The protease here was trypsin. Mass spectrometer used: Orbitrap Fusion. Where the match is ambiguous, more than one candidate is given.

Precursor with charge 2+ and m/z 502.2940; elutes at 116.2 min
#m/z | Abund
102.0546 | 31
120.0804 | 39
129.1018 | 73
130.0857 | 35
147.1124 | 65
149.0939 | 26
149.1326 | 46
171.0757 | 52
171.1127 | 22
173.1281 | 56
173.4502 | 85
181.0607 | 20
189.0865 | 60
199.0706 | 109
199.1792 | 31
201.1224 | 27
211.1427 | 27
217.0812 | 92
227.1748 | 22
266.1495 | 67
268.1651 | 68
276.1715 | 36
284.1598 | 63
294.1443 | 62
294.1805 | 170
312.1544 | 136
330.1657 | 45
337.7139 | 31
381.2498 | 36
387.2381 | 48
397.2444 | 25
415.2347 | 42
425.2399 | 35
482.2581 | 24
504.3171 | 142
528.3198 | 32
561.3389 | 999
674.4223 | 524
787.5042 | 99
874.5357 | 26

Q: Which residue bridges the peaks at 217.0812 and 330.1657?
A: The interval measures 113.0845 and matches leucine or isoleucine (L/I), residue mass 113.0841.

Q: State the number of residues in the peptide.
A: It contains 9 residues.

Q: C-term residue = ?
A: Lysine, symbol K.

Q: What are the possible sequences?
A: ESILGPLFK 0.99

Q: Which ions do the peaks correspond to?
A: 147.1124 (y1) | 294.1805 (y2) | 504.3171 (y4) | 561.3389 (y5) | 674.4223 (y6) | 337.7139 (y6++) | 787.5042 (y7) | 874.5357 (y8) | 217.0812 (b2) | 330.1657 (b3) | 129.1018 (y1-H2O) | 130.0857 (y1-NH3) | 276.1715 (y2-H2O) | 199.0706 (b2-H2O) | 312.1544 (b3-H2O) | 425.2399 (b4-H2O) | 482.2581 (b5-H2O) | 102.0546 (a1) | 189.0865 (a2) | 171.1127 (internal LG) | 173.1281 (internal SI-CO) | 199.1792 (internal IL-CO) | 201.1224 (internal SI) | 211.1427 (internal PL) | 227.1748 (internal IL) | 268.1651 (internal LGP) | 381.2498 (internal ILGP) | 415.2347 (internal GPLF) | 120.0804 (immonium F)

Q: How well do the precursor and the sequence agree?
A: The theoretical m/z is 502.2948, which gives an error of -1.5 ppm.